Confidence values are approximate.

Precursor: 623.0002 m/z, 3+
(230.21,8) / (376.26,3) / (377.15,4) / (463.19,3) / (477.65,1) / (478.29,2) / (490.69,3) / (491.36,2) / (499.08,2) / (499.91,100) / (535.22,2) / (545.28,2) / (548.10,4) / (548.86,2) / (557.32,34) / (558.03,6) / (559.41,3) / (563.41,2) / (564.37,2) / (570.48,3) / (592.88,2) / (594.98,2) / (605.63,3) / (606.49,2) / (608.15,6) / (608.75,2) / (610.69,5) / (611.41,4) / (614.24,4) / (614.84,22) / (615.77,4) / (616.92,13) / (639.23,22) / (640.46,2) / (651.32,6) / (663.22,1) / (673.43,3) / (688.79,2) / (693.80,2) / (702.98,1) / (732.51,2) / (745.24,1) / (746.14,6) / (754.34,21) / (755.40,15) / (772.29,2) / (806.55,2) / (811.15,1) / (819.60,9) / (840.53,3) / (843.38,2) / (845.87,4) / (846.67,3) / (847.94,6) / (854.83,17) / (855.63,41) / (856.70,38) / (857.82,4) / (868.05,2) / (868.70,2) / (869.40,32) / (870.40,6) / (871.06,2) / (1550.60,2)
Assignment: not identified
Observed mass: 1865.979 Da

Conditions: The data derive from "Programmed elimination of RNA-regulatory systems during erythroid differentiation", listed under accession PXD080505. The study covers Homo sapiens and Mus musculus. Experimental condition: material: sorted blood reticulocytes; method: TMT multiplexed, SPS-MS3 with FAIMS; fraction: BPRP fraction 08. The protein sample was treated with trypsin for digestion. Fragmentation type: CID. Expect fragment mass errors of up to 0.5 m/z.